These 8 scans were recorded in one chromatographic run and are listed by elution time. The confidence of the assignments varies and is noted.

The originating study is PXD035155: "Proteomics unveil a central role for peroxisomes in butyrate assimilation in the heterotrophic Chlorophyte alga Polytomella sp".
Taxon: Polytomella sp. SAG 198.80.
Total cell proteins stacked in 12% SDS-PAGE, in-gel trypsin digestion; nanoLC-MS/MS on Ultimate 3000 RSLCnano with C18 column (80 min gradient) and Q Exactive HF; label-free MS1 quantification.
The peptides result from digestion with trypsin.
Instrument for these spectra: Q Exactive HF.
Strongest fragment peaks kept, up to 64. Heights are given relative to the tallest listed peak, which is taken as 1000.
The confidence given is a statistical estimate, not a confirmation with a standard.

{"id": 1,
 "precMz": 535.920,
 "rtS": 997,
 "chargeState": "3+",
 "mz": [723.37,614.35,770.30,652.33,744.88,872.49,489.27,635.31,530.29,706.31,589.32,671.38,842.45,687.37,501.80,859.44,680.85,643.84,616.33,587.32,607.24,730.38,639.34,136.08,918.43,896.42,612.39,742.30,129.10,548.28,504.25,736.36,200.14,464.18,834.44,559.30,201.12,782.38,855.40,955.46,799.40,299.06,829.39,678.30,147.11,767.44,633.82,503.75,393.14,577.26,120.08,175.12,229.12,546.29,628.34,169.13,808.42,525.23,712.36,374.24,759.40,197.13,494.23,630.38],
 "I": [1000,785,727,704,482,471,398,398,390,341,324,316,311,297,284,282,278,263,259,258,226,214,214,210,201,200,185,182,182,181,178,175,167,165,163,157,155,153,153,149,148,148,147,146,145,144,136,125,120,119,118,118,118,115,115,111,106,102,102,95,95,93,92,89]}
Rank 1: M(+15.99)TDKDYIAYDNIK (high, 99%)
Modifications: oxidation on M1
Elemental formula: C70H108N16O25S
Monoisotopic mass: 1604.7392 Da
Backbone bonds with an ion: 7 of 12
From protein: NADH:ubiquinone oxidoreductase 30kDa subunit domain-containing protein (PPAR00522_LOCUS17998, A0A7S0VFV2)
Peak annotations:
ion	m/z
y1-H2O	129.10
immonium Y	136.08
y1	147.11
y3	374.24
YDN internal	393.14
AYDN internal	464.18
y4	489.27
b5	607.24
y5	652.33
b6-CH4SO	706.31
y6	723.37
b6	770.30

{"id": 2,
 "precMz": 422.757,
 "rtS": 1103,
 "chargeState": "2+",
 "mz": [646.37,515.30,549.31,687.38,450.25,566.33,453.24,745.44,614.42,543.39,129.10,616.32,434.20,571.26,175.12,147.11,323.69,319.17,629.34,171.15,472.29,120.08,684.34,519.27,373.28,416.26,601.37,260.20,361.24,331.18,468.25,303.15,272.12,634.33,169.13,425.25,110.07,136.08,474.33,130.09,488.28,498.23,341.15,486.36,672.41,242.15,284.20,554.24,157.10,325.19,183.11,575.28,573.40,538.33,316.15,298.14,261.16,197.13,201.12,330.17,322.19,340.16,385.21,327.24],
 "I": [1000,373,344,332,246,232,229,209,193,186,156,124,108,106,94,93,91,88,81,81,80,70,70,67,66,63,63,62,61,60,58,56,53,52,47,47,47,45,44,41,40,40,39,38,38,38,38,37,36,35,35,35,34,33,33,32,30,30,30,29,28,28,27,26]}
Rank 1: VGDVITIK (fairly high, 90%)
Modifications: none
Elemental formula: C38H69N9O12
Monoisotopic mass: 843.5066 Da
Backbone bonds with an ion: 7 of 7
From protein: Elongation factor P (PPAR00522_LOCUS17136, A0A7S0YMX5)
Peak annotations:
ion	m/z
a2	129.10
y1-NH3	130.09
y1	147.11
b2	157.10
y2	260.20
b3	272.12
y3	361.24
y4	474.33
y5	573.40
y7	745.44

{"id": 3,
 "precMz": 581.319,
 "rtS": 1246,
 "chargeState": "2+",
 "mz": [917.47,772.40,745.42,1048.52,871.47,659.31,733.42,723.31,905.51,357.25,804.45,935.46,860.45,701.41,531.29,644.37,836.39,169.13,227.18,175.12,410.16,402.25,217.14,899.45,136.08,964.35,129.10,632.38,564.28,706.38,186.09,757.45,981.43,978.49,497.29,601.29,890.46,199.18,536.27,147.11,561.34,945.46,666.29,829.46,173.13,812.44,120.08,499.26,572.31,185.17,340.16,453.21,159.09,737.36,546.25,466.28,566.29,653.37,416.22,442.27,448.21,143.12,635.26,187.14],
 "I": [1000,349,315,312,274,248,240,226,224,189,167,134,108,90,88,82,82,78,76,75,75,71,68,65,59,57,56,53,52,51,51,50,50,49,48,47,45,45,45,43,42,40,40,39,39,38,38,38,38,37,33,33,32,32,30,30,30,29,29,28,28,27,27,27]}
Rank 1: ILVIGADAM(+15.99)SR (high, 99%)
Modifications: oxidation on M9
Elemental formula: C49H88N14O16S
Monoisotopic mass: 1160.6223 Da
Backbone bonds with an ion: 5 of 10
From protein: beta-ketoacyl-[acyl-carrier-protein] synthase III (PPAR00522_LOCUS7390, A0A7S0USX3)
Peak annotations:
ion	m/z
y1	175.12
a2	199.18
b2	227.18
y4-CH4SO	416.22
precursor-H2O^2	572.31
y7-CH4SO	659.31
y6	666.29
y7	723.31
y8	836.39
y9-CH4SO	871.47
y9	935.46

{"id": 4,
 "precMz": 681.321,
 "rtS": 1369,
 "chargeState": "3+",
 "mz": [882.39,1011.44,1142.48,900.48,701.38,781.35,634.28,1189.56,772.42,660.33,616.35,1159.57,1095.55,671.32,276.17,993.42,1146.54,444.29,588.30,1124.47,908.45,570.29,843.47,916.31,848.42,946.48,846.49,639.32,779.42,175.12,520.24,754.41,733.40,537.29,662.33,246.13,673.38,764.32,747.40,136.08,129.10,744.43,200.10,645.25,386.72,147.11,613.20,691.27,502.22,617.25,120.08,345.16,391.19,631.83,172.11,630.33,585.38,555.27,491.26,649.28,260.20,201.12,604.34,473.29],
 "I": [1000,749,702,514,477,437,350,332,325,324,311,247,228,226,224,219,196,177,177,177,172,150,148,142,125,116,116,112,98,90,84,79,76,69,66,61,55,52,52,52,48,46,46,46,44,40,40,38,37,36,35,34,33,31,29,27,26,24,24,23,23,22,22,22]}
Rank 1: KATEASLAQMETFNEDTR (high, 99%)
Modifications: none
Elemental formula: C84H136N24O33S
Monoisotopic mass: 2040.9422 Da
Backbone bonds with an ion: 12 of 17
From protein: leucine--tRNA ligase (PPAR00522_LOCUS6220, A0A7S0UUZ6)
Peak annotations:
ion	m/z
immonium F	120.08
AQ-CO internal	172.11
y1	175.12
AQ internal	200.10
SL internal	201.12
y2	276.17
b8^2	386.72
y3	391.19
y4-H2O	502.22
y4	520.24
b6-H2O	570.29
b6	588.30
y5-NH3	617.25
y5	634.28
b7	701.38
a8	744.43
b8-H2O	754.41
y6-NH3	764.32
b8	772.42
y6	781.35
y7	882.39
b9	900.48
y8-H2O	993.42
y8	1011.44
y9-H2O	1124.47
y9	1142.48

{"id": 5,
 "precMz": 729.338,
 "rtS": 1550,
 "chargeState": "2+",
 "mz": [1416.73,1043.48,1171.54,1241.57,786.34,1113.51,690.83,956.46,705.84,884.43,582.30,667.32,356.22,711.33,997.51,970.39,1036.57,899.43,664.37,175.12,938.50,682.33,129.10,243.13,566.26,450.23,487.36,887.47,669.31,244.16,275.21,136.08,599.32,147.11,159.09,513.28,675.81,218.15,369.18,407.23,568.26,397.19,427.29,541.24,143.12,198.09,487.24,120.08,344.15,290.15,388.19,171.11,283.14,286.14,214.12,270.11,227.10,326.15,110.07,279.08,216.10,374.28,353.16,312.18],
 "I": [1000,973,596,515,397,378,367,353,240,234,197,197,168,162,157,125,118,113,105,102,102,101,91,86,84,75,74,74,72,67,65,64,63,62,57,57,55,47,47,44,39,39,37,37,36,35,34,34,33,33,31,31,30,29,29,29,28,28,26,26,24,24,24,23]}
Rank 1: GTGAGASGLGYFEDR (high, 99%)
Modifications: none
Elemental formula: C62H92N18O23
Monoisotopic mass: 1456.6583 Da
Backbone bonds with an ion: 10 of 14
From protein: G domain-containing protein (PPAR00522_LOCUS21345, A0A7S0YSZ5)
Peak annotations:
ion	m/z
immonium F	120.08
immonium Y	136.08
y1	175.12
b3-H2O	198.09
b3	216.10
y2	290.15
b5-H2O	326.15
b5	344.15
b6-H2O	397.19
b8-H2O	541.24
y4	566.26
b10-H2O	711.33
y6	786.34
y7	899.43
y8	956.46
y9	1043.48
y11	1171.54

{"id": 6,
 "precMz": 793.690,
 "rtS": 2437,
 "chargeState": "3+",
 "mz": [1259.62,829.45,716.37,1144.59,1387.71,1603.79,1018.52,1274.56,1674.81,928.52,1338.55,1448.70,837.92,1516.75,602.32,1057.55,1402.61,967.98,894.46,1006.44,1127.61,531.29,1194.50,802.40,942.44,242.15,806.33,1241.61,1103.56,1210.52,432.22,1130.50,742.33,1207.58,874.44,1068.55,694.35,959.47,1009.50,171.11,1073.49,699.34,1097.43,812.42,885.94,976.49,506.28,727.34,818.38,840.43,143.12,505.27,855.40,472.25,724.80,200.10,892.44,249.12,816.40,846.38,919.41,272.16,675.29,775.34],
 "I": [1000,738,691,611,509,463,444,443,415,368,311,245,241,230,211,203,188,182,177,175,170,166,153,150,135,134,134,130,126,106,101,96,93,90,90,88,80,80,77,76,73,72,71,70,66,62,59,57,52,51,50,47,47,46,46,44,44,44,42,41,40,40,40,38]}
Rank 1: AQADLIDWQGSGMSIMEM(+15.99)SHR (medium, 70%); AQADLIDWQGSGMSIM(+15.99)EMSHR (very low, 15%)
The fragments leave the site open.
From protein: Phosphoserine aminotransferase (PPAR00522_LOCUS22059, A0A7S0VRF6)
Peak annotations, taking the likeliest candidate:
ion	m/z
b2	200.10
y5	675.29
y13-H2O^2	724.80
y6	806.33
y7-CH4SO	855.40
y7	919.41
y8-CH4SO	942.44
y8	1006.44
y10-CH4SO	1130.50
y10	1194.50
y12-CH4SO	1274.56
y12	1338.55
y13-CH4SO	1402.61

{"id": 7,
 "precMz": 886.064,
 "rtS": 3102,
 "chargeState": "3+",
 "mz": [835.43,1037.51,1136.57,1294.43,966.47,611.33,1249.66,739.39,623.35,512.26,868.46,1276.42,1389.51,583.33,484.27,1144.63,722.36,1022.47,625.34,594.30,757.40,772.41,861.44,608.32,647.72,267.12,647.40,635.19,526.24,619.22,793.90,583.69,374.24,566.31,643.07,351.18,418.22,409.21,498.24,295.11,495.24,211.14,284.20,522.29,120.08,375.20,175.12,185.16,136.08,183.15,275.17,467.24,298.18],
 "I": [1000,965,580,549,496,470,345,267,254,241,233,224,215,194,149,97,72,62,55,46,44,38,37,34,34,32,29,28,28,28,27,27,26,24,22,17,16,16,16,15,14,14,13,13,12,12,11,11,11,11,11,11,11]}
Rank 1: GAC(+57.02)GC(+57.02)ESNTGDGAGILVAMPDTFLSR (fairly high, 90%)
Modifications: carbamidomethylation on C3 and carbamidomethylation on C5
Elemental formula: C108H174N32O40S3
Monoisotopic mass: 2655.1727 Da
Backbone bonds with an ion: 9 of 25
Peak annotations:
ion	m/z
immonium F	120.08
y1	175.12
GIL internal	284.20
y7-H2O^2	409.21
y7^2	418.22
y5	623.35
y11^2	625.34
b6	635.19
y7	835.43
y8	966.47
y9	1037.51
y10	1136.57
y11	1249.66
b14-H2O	1276.42
b14	1294.43
b15-H2O	1389.51

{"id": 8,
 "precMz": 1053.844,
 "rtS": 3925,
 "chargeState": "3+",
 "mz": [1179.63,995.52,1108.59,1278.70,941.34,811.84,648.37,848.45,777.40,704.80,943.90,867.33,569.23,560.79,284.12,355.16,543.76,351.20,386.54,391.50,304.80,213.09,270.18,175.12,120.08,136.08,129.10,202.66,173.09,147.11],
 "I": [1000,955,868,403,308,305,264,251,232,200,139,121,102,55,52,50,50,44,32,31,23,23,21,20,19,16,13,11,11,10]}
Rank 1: AIDHDC(+57.02)NDIPDAAMTAAVVALFAEGTTTIR (fairly high, 90%)
Modifications: carbamidomethylation on C6
Elemental formula: C134H215N37O47S2
Monoisotopic mass: 3158.5012 Da
Backbone bonds with an ion: 10 of 29
From protein: 3-phosphoshikimate 1-carboxyvinyltransferase (PPAR00522_LOCUS12681, A0A7S0YHR7)
Peak annotations:
ion	m/z
immonium F	120.08
TA internal	173.09
y1	175.12
PD internal	213.09
AVV internal	270.18
PDA internal	284.12
PDAA internal	355.16
y6	648.37
b13^2	704.80
y7	777.40
b15-H2O^2	811.84
y8	848.45
b8	941.34
y9	995.52
y10	1108.59
y11	1179.63
y12	1278.70